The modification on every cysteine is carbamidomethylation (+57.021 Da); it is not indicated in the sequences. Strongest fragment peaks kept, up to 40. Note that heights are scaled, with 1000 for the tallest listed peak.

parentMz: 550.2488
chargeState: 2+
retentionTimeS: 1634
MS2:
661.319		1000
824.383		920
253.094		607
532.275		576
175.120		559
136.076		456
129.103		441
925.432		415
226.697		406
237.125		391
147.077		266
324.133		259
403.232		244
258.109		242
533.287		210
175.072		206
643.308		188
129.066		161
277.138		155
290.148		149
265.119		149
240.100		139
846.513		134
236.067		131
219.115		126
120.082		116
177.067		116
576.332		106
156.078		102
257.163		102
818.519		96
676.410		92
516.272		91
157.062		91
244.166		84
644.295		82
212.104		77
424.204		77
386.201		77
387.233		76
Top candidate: SSTYEELDR
How sure: 99%
Formula: C45H70N12O20
Calculated monoisotopic mass: 1098.4829 Da
Precursor error: +0.1 ppm
Intensity explained: 60%
Cleavages seen: 7 of 8
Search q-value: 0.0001
Source protein: Tigger transposable element-derived protein 2 (TIGD2, Q4W5G0)
Protein positions: 73-81
Measured neutral mass: 1098.483 Da
Order not shown by the fragments: none
Fragment annotation: y1 (175.120), y2 (290.148), y3 (403.232), y4 (532.275), y5 (661.319), y6 (824.383), y7 (925.432), b2 (175.072), y5-18 (643.308), y5-17 (644.295), b2-18 (157.062), b3-18 (258.109), a2 (147.077), internal TY-28 (237.125), internal TY (265.119), imm Y (136.076)

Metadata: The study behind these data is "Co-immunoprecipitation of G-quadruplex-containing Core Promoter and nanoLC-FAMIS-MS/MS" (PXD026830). Organism(s): Homo sapiens. Recorded for this sample: strain: HEK293T; material: nuclear extract; extract: pull-down with biotinylated G4-containing core promoter DNA; treatment: vehicle (DMSO). Proteolysis was carried out with trypsin. The mass spectrometer used was Orbitrap Exploris 480, with HCD as the fragmentation method.